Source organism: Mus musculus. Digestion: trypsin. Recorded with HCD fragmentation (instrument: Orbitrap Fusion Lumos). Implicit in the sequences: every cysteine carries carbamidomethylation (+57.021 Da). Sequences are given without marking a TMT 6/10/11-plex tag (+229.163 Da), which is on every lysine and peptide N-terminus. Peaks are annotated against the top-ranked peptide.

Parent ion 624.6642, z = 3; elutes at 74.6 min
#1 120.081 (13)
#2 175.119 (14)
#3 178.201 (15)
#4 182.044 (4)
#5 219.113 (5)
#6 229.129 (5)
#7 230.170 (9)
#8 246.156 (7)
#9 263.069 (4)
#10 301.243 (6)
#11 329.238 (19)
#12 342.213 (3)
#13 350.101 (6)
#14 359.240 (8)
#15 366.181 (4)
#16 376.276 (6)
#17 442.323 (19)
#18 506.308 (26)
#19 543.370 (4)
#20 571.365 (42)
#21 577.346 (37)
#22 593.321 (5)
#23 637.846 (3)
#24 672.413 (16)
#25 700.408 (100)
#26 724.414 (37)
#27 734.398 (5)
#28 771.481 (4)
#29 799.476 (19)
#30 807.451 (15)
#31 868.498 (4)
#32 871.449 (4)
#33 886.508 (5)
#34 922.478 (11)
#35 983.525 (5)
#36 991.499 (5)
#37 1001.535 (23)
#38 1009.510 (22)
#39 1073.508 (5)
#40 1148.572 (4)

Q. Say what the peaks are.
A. y1 +R at 175.119; y2 +A at 246.156; y3 +I at 359.240; y4 +F at 506.308; y5 +A at 577.346; y6 +F at 724.414; y7 +M(+15.99) at 871.449; y9 +SD at 1073.508; b1 +V at 329.238; b2 +I at 442.323; b3 +E at 571.365; b4 +E at 700.408; b5 +V at 799.476; b6 +S at 886.508; b7 +D at 1001.535; b8 +M(+15.99) at 1148.572; y2-NH3 at 229.129; y3-NH3 at 342.213; y7-CH4SO at 807.451; y8-CH4SO at 922.478; y9-CH4SO at 1009.510; b6-H2O at 868.498; b7-H2O at 983.525; a1 at 301.243; a3 at 543.370; a4 at 672.413; a5 at 771.481; internal FA at 219.113; internal DM(+15.99) at 263.069; internal SDM(+15.99) at 350.101; internal FAF at 366.181; immonium F at 120.081; whole tag at 230.170

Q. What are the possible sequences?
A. VIEEVSDM(+15.99)FAFIAR (confidence 99%)

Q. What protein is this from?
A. Prolyl endopeptidase (Prep, Q9QUR6), residues 689 to 702.

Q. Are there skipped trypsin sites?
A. None.

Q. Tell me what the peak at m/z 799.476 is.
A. The peak at m/z 799.476 is the ion b5, which here means the first 5 residues (VIEEV), charge 1+.